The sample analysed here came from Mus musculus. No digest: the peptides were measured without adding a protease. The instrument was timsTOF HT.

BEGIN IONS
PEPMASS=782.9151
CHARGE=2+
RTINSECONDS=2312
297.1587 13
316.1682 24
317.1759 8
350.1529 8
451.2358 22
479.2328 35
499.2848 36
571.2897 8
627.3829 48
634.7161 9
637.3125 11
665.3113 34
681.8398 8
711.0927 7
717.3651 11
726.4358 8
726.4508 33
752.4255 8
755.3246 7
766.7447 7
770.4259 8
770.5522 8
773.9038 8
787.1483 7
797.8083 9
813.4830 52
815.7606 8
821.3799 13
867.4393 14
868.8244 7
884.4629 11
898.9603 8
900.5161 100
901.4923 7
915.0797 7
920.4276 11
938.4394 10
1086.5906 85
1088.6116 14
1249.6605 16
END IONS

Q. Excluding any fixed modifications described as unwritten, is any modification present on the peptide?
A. No modifications to list.

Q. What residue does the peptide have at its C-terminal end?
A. Leucine or isoleucine (L/I)

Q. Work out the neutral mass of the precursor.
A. 1563.816 Da = 2 × (m/z − 1.00728).

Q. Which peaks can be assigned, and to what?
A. 316.17 = b(3), 451.24 = a(4), 479.23 = b(4), 499.28 = y(5), 627.38 = y(6), 637.31 = a(5), 665.31 = b(5), 681.84 = b(12)++, 717.37 = b(13)++, 726.45 = y(7), 773.90 = precursor-H2O++, 813.48 = y(8), 900.52 = y(9), 920.43 = b(8)-H2O, 938.44 = b(8), 1086.59 = y(10), 1249.66 = y(11)

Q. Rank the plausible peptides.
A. AMLYWSSVKPAQAL
Chance of being right: 99%

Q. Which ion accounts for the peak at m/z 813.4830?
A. It is y(8) at m/z 813.4830: the last 8 residues (SVKPAQAL), charge 1+.

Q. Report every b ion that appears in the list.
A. b3, b4, b5, b8, b12 and b13.

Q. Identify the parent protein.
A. Retinol dehydrogenase 7 (Rdh7, O88451), residues 303 to 316.

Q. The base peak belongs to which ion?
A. Ion y(9) is the peak at m/z 900.5161: the last 9 residues (SSVKPAQAL), charge 1+.